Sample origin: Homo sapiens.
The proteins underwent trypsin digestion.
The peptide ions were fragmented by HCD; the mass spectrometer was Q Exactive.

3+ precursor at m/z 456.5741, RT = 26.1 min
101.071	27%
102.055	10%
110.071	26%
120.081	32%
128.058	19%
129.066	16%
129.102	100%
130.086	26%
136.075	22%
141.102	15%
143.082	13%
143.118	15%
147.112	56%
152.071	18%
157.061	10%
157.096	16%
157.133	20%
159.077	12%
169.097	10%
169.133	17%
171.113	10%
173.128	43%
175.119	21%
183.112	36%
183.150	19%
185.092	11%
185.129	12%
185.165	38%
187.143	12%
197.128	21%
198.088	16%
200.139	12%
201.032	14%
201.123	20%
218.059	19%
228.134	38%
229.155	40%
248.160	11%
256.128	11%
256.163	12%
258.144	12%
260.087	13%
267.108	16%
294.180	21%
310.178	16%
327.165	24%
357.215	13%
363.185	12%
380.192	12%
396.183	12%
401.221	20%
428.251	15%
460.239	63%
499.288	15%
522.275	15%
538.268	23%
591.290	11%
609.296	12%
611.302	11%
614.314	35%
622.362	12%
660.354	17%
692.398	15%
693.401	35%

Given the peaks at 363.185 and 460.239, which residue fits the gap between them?
Between the peaks lies a gap of 97.054, matching proline (P), for which the residue mass is 97.053.

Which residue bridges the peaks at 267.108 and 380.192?
Delta = 113.084; match: leucine or isoleucine (L/I) (residue mass 113.084).

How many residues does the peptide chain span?
It has 13 residues.

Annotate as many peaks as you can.
102.055: a1
110.071: imm. H
129.102: y1-H2O
130.086: y1-NH3
147.112: y1
256.163: int IAA
258.144: y2-H2O
267.108: b2
363.185: y3
380.192: b3
460.239: y4
591.290: b6-H2O
609.296: b6
611.302: b12++
660.354: y6

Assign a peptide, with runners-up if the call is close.
EHIAASVSIPSEK
Confidence: 0.90

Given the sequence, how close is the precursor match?
The calculated value is m/z 456.5770, and the resulting error is -6.4 ppm.

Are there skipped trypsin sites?
Zero.